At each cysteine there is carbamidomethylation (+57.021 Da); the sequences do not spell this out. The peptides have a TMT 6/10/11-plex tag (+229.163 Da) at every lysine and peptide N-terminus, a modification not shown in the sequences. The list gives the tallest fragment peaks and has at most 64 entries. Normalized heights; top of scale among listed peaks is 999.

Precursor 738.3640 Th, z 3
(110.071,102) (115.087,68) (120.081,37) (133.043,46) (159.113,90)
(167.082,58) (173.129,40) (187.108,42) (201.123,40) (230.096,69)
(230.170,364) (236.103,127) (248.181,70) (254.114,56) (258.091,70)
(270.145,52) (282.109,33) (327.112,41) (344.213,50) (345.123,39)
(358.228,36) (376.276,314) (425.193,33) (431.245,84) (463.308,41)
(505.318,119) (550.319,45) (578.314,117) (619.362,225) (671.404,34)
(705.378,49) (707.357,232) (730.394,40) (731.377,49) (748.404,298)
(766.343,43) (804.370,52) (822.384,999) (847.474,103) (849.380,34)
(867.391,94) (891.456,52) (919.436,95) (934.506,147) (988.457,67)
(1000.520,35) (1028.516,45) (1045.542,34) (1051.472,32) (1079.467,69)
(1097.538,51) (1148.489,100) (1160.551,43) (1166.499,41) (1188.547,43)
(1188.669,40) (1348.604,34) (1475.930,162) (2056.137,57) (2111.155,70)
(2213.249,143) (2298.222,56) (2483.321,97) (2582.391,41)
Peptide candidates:
#1 NSFEDPCSLSVENEK - 0.99
Chemical formula: C88[13C]8H151N21[15N]2O34S
Monoisotopic mass: 2212.0724 Da
Precursor mass error: -1.0 ppm
Backbone bonds with an ion: 14 of 14
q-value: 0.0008
Protein: Mucin-5AC (MUC5AC, P98088)
Position in protein: 611-625
Measured neutral mass: 2212.070 Da
Identified fragments:
- 822.38: b(5)
- 230.17: whole tag
- 376.28: y(1)
- 748.40: y(4)
- 707.36: b(4)
- 619.36: y(3)
- 934.51: y(6)
- 505.32: y(2)
- 578.31: b(3)
- 847.47: y(5)
- 1148.49: b(8)-H2O
- 919.44: b(6)
- 159.11: int SV-CO
- 431.25: b(2)
- 258.09: int PC
- 230.10: int PC-CO
- 1079.47: b(7)
- 804.37: b(5)-H2O
- 344.21: b(1)
- 731.38: y(4)-NH3
- 133.04: immonium C(cam)
- 550.32: a(3)
- 187.11: int SV
- 327.11: int PCS-H2O
- 1166.50: b(8)
- 201.12: int SL
- 730.39: y(4)-H2O
- 173.13: int SL-CO
- 345.12: int PCS
- 120.08: immonium F
- 1348.60: b(10)-H2O
- 1051.47: a(7)

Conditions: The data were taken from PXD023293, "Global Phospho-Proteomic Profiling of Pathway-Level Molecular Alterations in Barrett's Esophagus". Sampled organism(s): Homo sapiens. Sample details: material: esophageal biopsy; multiplexed: Barrett's esophagus, paired adjacent normal and non-Barrett's control biopsies. Protein digestion was performed with trypsin. The instrument in this experiment was Q Exactive HF-X. Fragment m/z values are singly charged equivalents where a charge could be assigned, and as recorded otherwise.